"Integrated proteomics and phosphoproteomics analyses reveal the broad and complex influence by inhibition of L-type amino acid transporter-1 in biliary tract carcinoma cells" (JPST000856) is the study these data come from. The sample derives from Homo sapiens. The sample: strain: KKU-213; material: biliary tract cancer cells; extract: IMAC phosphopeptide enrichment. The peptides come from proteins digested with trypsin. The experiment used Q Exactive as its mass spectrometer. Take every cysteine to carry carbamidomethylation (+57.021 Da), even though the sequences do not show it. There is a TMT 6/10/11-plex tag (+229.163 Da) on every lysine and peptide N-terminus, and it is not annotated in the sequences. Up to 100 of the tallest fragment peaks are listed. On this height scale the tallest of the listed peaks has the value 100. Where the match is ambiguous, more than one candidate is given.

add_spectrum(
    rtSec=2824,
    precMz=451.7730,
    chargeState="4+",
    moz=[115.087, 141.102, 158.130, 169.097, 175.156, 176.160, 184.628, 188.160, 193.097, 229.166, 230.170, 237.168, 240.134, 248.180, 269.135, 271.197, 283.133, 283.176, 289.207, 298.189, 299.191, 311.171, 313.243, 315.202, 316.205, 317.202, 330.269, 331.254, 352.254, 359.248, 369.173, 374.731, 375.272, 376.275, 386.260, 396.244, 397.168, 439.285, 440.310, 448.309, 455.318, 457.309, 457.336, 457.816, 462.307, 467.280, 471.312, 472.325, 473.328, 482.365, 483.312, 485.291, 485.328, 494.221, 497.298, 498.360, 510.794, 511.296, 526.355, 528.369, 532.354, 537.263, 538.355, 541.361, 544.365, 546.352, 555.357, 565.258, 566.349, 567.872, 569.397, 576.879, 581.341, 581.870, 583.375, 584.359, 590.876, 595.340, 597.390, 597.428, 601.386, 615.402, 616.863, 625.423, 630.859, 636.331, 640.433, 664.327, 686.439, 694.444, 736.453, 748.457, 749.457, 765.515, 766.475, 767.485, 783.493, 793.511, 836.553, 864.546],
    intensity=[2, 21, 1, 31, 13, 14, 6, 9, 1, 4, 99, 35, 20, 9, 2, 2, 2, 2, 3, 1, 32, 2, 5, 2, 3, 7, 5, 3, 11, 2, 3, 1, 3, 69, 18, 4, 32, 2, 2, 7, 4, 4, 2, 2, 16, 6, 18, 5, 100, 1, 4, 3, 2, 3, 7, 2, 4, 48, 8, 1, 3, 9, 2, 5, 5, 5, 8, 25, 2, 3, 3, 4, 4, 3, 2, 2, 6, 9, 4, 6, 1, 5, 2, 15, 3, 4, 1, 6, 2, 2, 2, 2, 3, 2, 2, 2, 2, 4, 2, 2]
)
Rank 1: S(+79.97)PAVKPAAAPK, almost certain
Formula: C71[13C]12H142N16[15N]3O22P
Explained intensity: 67%
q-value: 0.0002
Taxon: Homo sapiens
Measured neutral mass: 1803.063 Da
Marked peaks:
376.275 → y1
473.328 → y2
237.168 → y2^2
544.365 → y3
615.402 → y4
686.439 → y5
783.493 → y6
397.168 → b1
494.221 → b2
565.258 → b3
664.327 → b4
511.296 → b5^2
595.340 → b7^2
630.859 → b8^2
359.248 → y1-NH3
455.318 → y2-H2O
526.355 → y3-H2O
597.390 → y4-H2O
396.244 → b2-H3PO4
467.280 → b3-H3PO4
566.349 → b4-H3PO4
462.307 → b5-H3PO4^2
546.352 → b7-H3PO4^2
581.870 → b8-H3PO4^2
369.173 → a1
537.263 → a3
636.331 → a4
141.102 → int. PA-CO
169.097 → int. PA
240.134 → int. PAA
311.171 → int. PAAA
457.336 → int. VK
528.369 → int. AVK
625.423 → int. PAVK
793.511 → int. PAVKPA
230.170 → whole tag